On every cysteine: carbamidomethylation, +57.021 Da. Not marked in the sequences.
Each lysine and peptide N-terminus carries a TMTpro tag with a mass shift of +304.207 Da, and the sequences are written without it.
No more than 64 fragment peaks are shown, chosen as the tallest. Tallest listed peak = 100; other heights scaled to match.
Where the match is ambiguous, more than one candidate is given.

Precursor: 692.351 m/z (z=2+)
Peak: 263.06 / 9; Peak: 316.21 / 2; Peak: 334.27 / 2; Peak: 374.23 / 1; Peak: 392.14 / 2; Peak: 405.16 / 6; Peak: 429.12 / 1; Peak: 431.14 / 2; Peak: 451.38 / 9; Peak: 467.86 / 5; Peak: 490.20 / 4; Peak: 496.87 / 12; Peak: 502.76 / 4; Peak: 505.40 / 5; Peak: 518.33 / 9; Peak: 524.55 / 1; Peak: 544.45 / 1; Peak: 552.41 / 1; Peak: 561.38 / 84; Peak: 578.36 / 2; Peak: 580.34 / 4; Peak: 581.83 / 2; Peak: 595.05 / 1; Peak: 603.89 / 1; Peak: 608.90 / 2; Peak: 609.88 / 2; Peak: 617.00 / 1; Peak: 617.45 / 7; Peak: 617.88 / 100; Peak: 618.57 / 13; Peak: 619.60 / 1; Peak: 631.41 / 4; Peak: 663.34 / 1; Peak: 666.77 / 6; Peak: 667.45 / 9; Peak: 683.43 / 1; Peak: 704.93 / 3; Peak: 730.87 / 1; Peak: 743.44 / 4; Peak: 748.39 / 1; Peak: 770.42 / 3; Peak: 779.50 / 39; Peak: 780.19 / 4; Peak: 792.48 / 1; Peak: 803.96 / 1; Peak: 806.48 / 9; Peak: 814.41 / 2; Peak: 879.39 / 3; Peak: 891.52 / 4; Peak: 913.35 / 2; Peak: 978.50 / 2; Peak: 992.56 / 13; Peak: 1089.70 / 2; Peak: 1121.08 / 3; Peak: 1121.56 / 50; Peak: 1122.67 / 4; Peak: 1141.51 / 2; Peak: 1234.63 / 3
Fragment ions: 263.06 y2, 505.40 b2, 578.36 y4, 806.48 b4, 879.39 y6, 992.56 b5, 1121.56 b6, 1122.67 b6 iso1, 1234.63 b7
ID: TVWDWELM (0.99)
Elemental formula: C59[13C]7H95N11[15N]2O17S; Matched intensity: 21%; Precursor neutral mass: 1382.687 Da; Specificity: one end was not made by the enzyme; Residues whose order the peaks leave open: T1-V2, W3-D4

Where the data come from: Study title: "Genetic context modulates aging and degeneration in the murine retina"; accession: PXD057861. Taxon: Mus musculus. Conditions of this sample: material: retina; mixed conditions: nine mouse strains at 4, 12 and 18 months, both sexes, plus pooled carrier channel. Digestion protease: trypsin. The measurements used Orbitrap Eclipse as the mass spectrometer and CID for fragmentation. Expect fragment mass errors of up to 0.5 m/z.